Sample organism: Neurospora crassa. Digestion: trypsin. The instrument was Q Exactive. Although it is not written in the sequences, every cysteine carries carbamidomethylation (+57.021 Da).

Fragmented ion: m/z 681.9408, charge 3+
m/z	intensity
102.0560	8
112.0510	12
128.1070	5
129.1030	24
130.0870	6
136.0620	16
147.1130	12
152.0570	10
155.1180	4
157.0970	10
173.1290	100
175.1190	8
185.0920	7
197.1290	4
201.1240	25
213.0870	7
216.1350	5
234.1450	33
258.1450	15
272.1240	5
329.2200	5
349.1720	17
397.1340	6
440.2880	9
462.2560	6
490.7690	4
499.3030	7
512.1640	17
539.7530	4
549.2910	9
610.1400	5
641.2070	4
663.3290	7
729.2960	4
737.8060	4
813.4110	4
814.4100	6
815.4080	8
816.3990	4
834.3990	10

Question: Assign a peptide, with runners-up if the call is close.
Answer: SIGVDPDS(+79.97)DDEGNNSLDSK - 99%

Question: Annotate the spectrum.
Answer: 147.1130: y1; 234.1450: y2; 349.1720: y3; 462.2560: y4; 549.2910: y5; 663.3290: y6; 834.3990: y8; 201.1240: b2; 258.1450: b3; 129.1030: y1-H2O; 130.0870: y1-NH3; 216.1350: y2-H2O; 737.8060: y14-H3PO4++; 173.1290: a2; 157.0970: int. GV; 185.0920: int. DP-CO; 213.0870: int. DP; 272.1240: int. GVD; 610.1400: int. PDS(+79.97)DD; 102.0560: immonium E

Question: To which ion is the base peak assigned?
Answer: m/z 173.1290 is identified as a2, representing the first 2 residues (SI), charge 1+, minus CO.

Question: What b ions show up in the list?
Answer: b2 and b3.

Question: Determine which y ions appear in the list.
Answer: y1, y2, y3, y4, y5, y6 and y8.

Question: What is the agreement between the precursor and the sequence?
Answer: By calculation the m/z is 681.9391, which means an error of +2.5 ppm.